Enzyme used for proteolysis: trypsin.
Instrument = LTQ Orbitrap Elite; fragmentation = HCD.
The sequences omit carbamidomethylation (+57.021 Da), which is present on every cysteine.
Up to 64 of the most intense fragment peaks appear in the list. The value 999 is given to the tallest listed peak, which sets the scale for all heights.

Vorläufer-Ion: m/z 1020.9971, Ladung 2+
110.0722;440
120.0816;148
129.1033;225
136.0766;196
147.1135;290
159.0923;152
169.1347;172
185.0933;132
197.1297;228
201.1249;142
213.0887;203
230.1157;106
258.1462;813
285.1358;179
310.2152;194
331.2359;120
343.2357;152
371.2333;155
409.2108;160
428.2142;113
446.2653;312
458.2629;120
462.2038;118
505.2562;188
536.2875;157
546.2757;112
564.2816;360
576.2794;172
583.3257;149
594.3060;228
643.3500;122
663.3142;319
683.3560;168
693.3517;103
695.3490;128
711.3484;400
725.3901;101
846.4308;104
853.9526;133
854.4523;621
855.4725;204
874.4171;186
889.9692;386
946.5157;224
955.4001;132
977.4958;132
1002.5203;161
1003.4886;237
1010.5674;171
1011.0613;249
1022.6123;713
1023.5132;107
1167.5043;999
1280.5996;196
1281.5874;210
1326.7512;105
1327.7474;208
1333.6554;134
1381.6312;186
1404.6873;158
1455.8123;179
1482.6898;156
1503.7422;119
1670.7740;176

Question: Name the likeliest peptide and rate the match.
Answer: SGLISTTTLPDYESAGWDK (0.99)

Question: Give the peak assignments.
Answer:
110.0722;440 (n/a)
120.0816;148 (n/a)
129.1033;225 (y1-H2O)
136.0766;196 (Imm-Y)
147.1135;290 (y1)
159.0923;152 (Imm-W)
169.1347;172 (n/a)
185.0933;132 (n/a)
197.1297;228 (n/a)
201.1249;142 (n/a)
213.0887;203 (n/a)
230.1157;106 (n/a)
258.1462;813 (b3)
285.1358;179 (n/a)
310.2152;194 (n/a)
331.2359;120 (n/a)
343.2357;152 (a4)
371.2333;155 (b4)
409.2108;160 (n/a)
428.2142;113 (n/a)
446.2653;312 (n/a)
458.2629;120 (b5)
462.2038;118 (n/a)
505.2562;188 (n/a)
536.2875;157 (n/a)
546.2757;112 (n/a)
564.2816;360 (n/a)
576.2794;172 (y5)
583.3257;149 (n/a)
594.3060;228 (n/a)
643.3500;122 (n/a)
663.3142;319 (y6)
683.3560;168 (n/a)
693.3517;103 (n/a)
695.3490;128 (n/a)
711.3484;400 (n/a)
725.3901;101 (n/a)
846.4308;104 (n/a)
853.9526;133 (n/a)
854.4523;621 (n/a)
855.4725;204 (n/a)
874.4171;186 (n/a)
889.9692;386 (n/a)
946.5157;224 (n/a)
955.4001;132 (n/a)
977.4958;132 (y18^2)
1002.5203;161 (n/a)
1003.4886;237 (n/a)
1010.5674;171 (n/a)
1011.0613;249 (n/a)
1022.6123;713 (n/a)
1023.5132;107 (n/a)
1167.5043;999 (y10)
1280.5996;196 (y11)
1281.5874;210 (n/a)
1326.7512;105 (n/a)
1327.7474;208 (n/a)
1333.6554;134 (n/a)
1381.6312;186 (y12)
1404.6873;158 (n/a)
1455.8123;179 (n/a)
1482.6898;156 (y13)
1503.7422;119 (n/a)
1670.7740;176 (y15)

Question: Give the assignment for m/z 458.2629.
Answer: That peak, m/z 458.2629, is b5: the first 5 residues (SGLIS), charge 1+.

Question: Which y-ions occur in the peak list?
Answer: y1, y5, y6, y10, y11, y12, y13, y15 and y18.